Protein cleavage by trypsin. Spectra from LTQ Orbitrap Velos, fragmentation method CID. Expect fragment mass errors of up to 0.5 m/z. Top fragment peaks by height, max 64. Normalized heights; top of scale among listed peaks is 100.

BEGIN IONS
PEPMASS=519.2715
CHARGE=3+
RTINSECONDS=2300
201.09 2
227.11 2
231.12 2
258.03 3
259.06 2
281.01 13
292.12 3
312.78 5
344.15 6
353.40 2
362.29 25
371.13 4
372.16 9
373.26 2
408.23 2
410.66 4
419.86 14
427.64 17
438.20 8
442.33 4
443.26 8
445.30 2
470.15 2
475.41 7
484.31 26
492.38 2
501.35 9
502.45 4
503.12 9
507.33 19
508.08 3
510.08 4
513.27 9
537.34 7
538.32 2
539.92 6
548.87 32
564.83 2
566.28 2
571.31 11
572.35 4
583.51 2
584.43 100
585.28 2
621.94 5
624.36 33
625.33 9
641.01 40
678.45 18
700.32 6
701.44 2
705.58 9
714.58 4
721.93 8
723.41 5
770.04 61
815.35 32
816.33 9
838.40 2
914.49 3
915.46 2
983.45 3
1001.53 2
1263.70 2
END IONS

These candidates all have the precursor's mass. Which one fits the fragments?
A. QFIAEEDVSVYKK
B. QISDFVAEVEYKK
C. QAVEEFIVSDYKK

Option A. Matched b and y ions stand at 14 for A, 3 for B and 5 for C.

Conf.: 99%
Peak assignments: {"312.78": "y5^2", "362.29": "y6^2", "371.13": "b3-18", "372.16": "b3-17", "373.26": "b3-17+i", "419.86": "y7^2", "427.64": "y11^3", "438.20": "y3", "442.33": "b4-18", "443.26": "b4-17", "475.41": "y8-18^2", "484.31": "y8^2", "501.35": "b9-18^2", "513.27": "prec-18^3", "537.34": "y4", "538.32": "y4+i", "539.92": "y9-18^2", "548.87": "y9^2", "571.31": "b5-18", "584.43": "y10^2", "624.36": "y5", "625.33": "y5+i", "641.01": "y11^2", "700.32": "b6-18", "701.44": "b6-18+i", "705.58": "b12^2 or y12-18^2", "714.58": "y12^2", "723.41": "y6", "815.35": "b7-18", "816.33": "b7-18+i", "838.40": "y7", "914.49": "b8-18"}